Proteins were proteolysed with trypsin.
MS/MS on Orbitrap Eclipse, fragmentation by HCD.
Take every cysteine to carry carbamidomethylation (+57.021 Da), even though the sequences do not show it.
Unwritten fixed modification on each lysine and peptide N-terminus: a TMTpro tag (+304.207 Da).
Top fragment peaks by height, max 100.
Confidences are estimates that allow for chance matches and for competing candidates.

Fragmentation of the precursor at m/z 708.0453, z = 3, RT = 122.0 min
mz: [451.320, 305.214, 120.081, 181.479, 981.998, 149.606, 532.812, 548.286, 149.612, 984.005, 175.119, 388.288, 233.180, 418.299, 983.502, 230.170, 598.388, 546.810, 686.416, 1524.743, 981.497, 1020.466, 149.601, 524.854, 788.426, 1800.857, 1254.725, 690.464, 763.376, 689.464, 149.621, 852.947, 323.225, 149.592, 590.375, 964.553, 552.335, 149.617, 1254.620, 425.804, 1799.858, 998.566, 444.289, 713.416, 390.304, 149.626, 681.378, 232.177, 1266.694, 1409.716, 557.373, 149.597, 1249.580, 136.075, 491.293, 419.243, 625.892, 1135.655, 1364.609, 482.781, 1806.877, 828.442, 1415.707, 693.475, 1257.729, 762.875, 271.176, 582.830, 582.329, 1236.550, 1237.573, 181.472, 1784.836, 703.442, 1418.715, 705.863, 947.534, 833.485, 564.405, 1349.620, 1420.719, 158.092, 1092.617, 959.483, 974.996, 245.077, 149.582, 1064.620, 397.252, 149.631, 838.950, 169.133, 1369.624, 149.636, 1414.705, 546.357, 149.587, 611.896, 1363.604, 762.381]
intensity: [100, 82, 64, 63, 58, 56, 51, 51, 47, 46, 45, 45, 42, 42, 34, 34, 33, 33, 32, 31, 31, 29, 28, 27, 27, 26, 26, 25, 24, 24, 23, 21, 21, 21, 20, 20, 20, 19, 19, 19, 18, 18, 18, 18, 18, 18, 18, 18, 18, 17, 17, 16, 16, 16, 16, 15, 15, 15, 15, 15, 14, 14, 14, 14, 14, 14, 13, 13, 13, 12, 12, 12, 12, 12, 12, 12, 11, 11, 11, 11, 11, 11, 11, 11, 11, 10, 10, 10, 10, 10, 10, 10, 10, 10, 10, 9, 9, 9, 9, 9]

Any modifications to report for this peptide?
The answer is no.

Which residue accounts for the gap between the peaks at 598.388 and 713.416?
Difference 115.028, in line with aspartate (D) (residue mass 115.027).

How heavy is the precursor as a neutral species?
The neutral mass is 2121.114 Da, from (m/z − 1.00728) × 3.

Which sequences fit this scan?
RLEFNQAMDDFK (confidence 0.99)

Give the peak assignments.
451.320  y1
305.214  whole tag
120.081  imm F
598.388  y2
546.810  b6^2
686.416  b3-17
1524.743  b10
763.376  b10^2 M+1
964.553  b5
1254.620  y8-18
713.416  y3
1409.716  b9
557.373  b2-17
482.781  b5^2
828.442  y4
762.875  b10^2
582.830  b7^2 M+1
582.329  b7^2
703.442  b3
947.534  b5-17
833.485  b4-17
1092.617  b6
959.483  y5
1064.620  a6